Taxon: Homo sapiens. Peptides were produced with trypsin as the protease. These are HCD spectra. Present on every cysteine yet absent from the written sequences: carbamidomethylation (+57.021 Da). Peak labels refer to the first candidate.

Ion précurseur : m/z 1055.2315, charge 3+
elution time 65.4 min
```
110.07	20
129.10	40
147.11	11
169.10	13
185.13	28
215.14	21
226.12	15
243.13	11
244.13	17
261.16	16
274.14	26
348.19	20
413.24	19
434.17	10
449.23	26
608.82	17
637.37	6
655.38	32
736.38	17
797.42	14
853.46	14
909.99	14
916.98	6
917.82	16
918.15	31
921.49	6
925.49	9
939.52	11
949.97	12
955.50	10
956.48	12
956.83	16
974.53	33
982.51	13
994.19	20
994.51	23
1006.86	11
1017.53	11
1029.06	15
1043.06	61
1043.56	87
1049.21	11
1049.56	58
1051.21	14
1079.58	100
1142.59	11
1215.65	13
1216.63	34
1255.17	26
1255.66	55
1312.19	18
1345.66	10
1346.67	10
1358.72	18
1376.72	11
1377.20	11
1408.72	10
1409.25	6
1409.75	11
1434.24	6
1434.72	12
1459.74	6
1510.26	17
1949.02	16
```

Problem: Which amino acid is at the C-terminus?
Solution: K = lysine.

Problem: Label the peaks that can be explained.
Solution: 147.11 y1 | 261.16 y2 | 348.19 y3 | 449.23 y4 | 736.38 y7 | 1079.58 y10 | 1216.63 y11 | 608.82 y11^2 | 1345.66 y12 | 921.49 y17^2 | 1255.17 y23^2 | 1312.19 y24^2 | 185.13 b2 | 413.24 b4 | 655.38 b6 | 982.51 b9 | 853.46 b16^2 | 909.99 b17^2 | 974.53 b18^2 | 1043.06 b19^2 | 1408.72 b26^2 | 129.10 y1-H2O | 244.13 y2-NH3 | 956.48 y18-NH3^2 | 637.37 b6-H2O | 1376.72 b13-NH3 | 1049.21 precursor-H2O^3 | 1049.56 precursor-NH3^3 | 215.14 internal IT | 243.13 internal LE | 274.14 internal VSS | 110.07 imm(H) | 1043.56 b19^2 iso1 | 1346.67 y12 iso1

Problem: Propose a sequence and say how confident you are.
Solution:
1. IALDKNPETRPSAAQLLEHPFVSSITSNK - 99%